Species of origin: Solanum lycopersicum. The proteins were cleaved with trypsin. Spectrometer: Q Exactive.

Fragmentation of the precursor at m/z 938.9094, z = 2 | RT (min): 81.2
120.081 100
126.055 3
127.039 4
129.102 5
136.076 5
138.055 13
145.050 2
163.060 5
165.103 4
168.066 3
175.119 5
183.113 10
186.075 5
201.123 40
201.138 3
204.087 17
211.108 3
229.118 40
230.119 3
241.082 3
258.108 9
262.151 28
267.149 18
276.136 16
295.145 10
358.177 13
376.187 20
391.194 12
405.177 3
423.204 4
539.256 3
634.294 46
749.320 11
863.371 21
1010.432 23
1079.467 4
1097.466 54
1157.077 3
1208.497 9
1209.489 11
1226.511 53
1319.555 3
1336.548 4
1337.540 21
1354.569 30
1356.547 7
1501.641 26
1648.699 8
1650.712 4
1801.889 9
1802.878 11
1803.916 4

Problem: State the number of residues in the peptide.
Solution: The peptide is 15 residues long.

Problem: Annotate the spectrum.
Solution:
- y1, 175.119
- y2, 262.151
- y3, 391.194
- y5, 634.294
- y6, 749.320
- y7, 863.371
- y8, 1010.432
- y9, 1097.466
- y10, 1226.511
- y11, 1354.569
- y12, 1501.641
- y13, 1648.699
- b2, 229.118
- b3, 376.187
- y10-H2O, 1208.497
- y10-NH3, 1209.489
- y11-H2O, 1336.548
- y11-NH3, 1337.540
- b2-H2O, 211.108
- b3-H2O, 358.177
- a2, 201.123
- int(QE), 258.108
- int(FF-CO), 267.149
- int(FQ), 276.136
- int(FF), 295.145
- int(FQE), 405.177
- int(FFQ), 423.204
- immonium F, 120.081

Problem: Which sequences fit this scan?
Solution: EVFFQESFNDGWESR (secure, 99%)